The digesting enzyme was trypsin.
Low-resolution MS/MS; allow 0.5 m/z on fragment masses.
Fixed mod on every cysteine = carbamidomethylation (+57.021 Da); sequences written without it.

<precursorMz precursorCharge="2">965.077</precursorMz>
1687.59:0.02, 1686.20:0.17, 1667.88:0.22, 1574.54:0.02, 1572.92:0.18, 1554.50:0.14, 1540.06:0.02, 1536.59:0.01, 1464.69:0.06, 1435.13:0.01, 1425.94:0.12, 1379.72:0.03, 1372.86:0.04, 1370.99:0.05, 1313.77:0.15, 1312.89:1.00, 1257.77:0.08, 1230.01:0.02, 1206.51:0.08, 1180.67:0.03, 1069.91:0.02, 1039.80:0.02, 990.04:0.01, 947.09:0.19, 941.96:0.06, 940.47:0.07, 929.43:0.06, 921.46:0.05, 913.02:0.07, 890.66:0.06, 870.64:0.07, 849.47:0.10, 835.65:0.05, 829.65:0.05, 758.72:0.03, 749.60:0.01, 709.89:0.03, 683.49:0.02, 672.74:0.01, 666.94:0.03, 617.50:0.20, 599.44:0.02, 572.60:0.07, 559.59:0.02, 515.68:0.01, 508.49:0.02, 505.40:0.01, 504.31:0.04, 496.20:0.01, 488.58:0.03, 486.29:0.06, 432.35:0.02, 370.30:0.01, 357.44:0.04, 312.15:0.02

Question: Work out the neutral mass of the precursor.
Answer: The neutral mass is 1928.139 Da, from (m/z − 1.00728) × 2.

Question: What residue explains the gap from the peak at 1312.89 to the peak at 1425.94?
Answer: Measured gap 113.05 versus residue mass 113.08: a match to leucine or isoleucine (L/I).

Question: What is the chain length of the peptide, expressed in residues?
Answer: Residue count: 17.

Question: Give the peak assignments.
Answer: 357.44 y3 | 486.29 b5-H2O | 504.31 b5 | 505.40 b5 isotope | 559.59 y5 | 599.44 b6-H2O | 617.50 b6 | 890.66 y7 | 1039.80 b10 | 1257.77 b11 | 1312.89 y11 | 1313.77 y11 isotope | 1370.99 b12 | 1425.94 y12 | 1572.92 b14 | 1667.88 b15-H2O or y14-H2O | 1686.20 y14 or b15

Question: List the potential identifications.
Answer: TAAFLIPLLVW(+31.99)ITTLPK, very likely, 90%

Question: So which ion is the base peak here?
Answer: What appears at m/z 1312.89 is y11, namely the last 11 residues (PLLVWITTLPK), charge 1+.